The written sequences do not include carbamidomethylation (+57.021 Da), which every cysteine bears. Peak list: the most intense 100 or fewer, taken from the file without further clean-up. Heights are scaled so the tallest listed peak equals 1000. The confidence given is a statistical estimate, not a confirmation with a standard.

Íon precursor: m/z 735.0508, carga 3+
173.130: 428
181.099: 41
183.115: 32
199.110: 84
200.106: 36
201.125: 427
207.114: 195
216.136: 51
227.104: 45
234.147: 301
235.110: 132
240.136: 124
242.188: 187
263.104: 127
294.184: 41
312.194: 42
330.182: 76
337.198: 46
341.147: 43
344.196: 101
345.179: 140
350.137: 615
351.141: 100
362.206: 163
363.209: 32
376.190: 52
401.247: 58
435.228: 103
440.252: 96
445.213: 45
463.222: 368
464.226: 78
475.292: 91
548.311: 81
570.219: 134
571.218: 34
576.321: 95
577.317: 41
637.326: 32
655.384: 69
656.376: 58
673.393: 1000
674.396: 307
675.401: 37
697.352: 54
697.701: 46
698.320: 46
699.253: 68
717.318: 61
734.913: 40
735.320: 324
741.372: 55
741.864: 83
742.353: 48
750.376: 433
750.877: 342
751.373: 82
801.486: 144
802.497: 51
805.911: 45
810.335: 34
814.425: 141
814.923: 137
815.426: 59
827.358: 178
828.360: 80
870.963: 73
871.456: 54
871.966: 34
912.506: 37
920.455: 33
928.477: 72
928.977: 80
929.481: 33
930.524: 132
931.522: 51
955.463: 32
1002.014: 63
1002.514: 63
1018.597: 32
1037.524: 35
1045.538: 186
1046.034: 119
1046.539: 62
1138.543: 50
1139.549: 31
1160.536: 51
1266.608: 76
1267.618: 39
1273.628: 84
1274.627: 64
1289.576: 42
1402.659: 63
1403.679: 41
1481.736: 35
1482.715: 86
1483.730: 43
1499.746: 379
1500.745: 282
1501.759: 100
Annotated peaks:
* 173.130 = a_2
* 181.099 = int. PT-H2O
* 183.115 = b_2-H2O
* 199.110 = int. PT
* 201.125 = b_2
* 207.114 = int. SF-CO
* 216.136 = y_2-H2O
* 227.104 = int. PE
* 234.147 = y_2
* 235.110 = int. SF
* 242.188 = int. LK
* 263.104 = int. FD
* 294.184 = int. PTI-H2O
* 312.194 = int. PTI
* 330.182 = b_3-H2O
* 337.198 = y_6^2
* 341.147 = int. PEN
* 344.196 = y_3-H2O
* 345.179 = y_3-NH3
* 350.137 = int. SFD
* 351.141 = int. SFD 13C
* 362.206 = y_3
* 363.209 = y_3 13C
* 376.190 = int. FDL
* 401.247 = y_7^2
* 435.228 = a_4
* 440.252 = int. PTIQ
* 445.213 = b_4-H2O
* 463.222 = b_4
* 464.226 = b_4 13C
* 475.292 = y_4
* 570.219 = int. PENND
* 571.218 = int. PENND 13C
* 637.326 = y_11^2
* 655.384 = y_6-H2O
* 673.393 = y_6
* 674.396 = y_6 13C
* 675.401 = y_6 13C2
* 697.352 = y_18^3
* 741.372 = y_13-H2O^2
* 741.864 = y_13-NH3^2
* 750.376 = y_13^2
* 750.877 = y_13^2 13C
* 751.373 = y_13^2 13C2
* 801.486 = y_7
* 805.911 = y_14-NH3^2
* 814.425 = y_14^2
* 814.923 = y_14^2 13C
* 815.426 = y_14^2 13C2
* 870.963 = y_15^2
* 928.477 = y_16^2
* 928.977 = y_16^2 13C
* 929.481 = y_16^2 13C2
* 930.524 = y_8
* 931.522 = y_8 13C
* 1002.014 = y_17^2
* 1002.514 = y_17^2 13C
* 1045.538 = y_18^2
* 1046.034 = y_18^2 13C
* 1046.539 = y_18^2 13C2
* 1273.628 = b_11
* 1274.627 = b_11 13C
* 1402.659 = b_12
* 1481.736 = y_13-H2O
* 1482.715 = y_13-NH3
* 1483.730 = y_13-NH3 13C
* 1499.746 = y_13
* 1500.745 = y_13 13C
* 1501.759 = y_13 13C2
Sequences that fit: {"ISFDLKPENNDEKPTIQSK": "99%"}
Chemical formula: C96H155N25O34 | Theoretical neutral mass: 2202.1168 Da | Error: +6.2 ppm | Observed mass: 2202.131 Da | Order not fixed by the main ion series: P7-E8, N9-D11, P14-T15, S18-K19

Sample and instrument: Taxonomy: Bombyx mori. Recorded for this sample: material: whole animal; time: egg, freshly laid (white); stage: egg. Digestion protease: trypsin. The instrument in this experiment was Orbitrap Exploris 480; ions were fragmented by HCD.